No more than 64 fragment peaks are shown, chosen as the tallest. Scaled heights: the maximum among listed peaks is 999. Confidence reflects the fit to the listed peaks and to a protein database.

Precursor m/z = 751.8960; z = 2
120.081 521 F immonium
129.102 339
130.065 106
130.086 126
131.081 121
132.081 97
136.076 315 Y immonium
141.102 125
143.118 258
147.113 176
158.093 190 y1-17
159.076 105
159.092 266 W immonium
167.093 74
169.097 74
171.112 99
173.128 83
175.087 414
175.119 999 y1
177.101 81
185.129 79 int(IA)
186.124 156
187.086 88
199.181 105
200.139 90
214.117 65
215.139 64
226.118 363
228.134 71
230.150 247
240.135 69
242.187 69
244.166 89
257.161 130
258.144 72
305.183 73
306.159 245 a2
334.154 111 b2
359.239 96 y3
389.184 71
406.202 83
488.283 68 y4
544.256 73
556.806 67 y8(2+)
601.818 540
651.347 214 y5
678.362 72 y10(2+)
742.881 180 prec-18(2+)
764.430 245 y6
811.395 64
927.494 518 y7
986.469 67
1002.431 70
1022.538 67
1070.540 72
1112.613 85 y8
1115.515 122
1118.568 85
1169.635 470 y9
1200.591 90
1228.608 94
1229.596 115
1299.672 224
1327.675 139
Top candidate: FWGK[Carbamidomethyl]YLYEIAR
Assignment confidence: 90%
Close rivals: none
Molecular formula: C74H103N17O17; Precursor mass error: +3.8 ppm; Bonds covered: 9 of 10; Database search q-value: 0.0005; Organism: Bos taurus; Measured neutral mass: 1501.777 Da; Order not shown by the fragments: I9-A10

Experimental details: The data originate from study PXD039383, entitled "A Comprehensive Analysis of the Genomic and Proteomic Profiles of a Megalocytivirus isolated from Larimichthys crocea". Organism of origin: Megalocytivirus sp. Lysis in urea/SDS buffer, reduction with DTT, alkylation with iodoacetamide, acetone precipitation, trypsin digestion, C18 desalting; nanoLC C18 with Q Exactive HF, data-dependent acquisition, m/z 350-1500. Recorded for this sample: strain: FD201807; material: supernatant of virus-infected cells; genome: OQ475017. Protease for the digest: trypsin. MS2 spectra: HCD, acquired on Q Exactive HF.